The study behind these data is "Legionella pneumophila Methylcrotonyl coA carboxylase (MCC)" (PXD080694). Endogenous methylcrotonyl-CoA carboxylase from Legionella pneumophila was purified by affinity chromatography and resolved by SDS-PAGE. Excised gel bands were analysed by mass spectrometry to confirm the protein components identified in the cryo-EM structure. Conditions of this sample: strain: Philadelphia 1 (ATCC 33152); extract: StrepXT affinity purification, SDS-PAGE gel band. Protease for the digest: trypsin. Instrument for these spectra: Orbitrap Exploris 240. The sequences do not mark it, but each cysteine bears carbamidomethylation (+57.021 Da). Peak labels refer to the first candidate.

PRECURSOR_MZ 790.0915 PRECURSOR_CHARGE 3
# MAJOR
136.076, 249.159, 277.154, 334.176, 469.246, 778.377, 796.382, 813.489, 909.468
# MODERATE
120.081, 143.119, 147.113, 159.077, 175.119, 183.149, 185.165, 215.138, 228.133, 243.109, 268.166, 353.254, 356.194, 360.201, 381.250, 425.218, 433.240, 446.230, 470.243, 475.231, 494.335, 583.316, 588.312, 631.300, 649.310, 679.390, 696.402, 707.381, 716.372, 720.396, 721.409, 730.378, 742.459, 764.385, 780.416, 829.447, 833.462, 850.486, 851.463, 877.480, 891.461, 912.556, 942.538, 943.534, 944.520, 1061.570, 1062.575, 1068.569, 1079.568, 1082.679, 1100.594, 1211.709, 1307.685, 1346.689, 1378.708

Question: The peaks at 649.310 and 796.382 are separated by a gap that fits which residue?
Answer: The difference is 147.072, which corresponds to phenylalanine (F), residue mass 147.068.

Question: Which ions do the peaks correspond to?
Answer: 147.113 = y1+ +K; 433.240 = y4+ +SAQ; 649.310 = y6+ +SE; 796.382 = y7+ +F; 909.468 = y8+ +L; 1079.568 = y10+ +GI; 277.154 = b2+ +LY; 334.176 = b3+ +G; 707.381 = b6+ +YPI; 877.480 = b8+ +GI; 631.300 = y6-H2O+; 778.377 = y7-H2O+; 891.461 = y8-H2O+; 446.230 = y8-H2O++; 1061.570 = y10-H2O+; 249.159 = a2+; 159.077 = internal SA; 268.166 = internal PIG; 381.250 = internal PIGI; 494.335 = internal PIGII; 120.081 = imm. F; 136.076 = imm. Y; 1062.575 = y10-H2O+ M+1

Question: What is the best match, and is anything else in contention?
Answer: LYGYPIGIIANNGILFSESAQK (confidence 0.99)
Likely also present: NQILNLTTDNANILLQIDNAR, 3+, precursor 789.76. Ions: 175.119 = y1+; 243.109 = b2+; 356.194 = b3+; 360.201 = y3+; 583.316 = b5+; 588.312 = y5+; 696.402 = b6+; 716.372 = y6+; 829.447 = y7+; 942.538 = y8+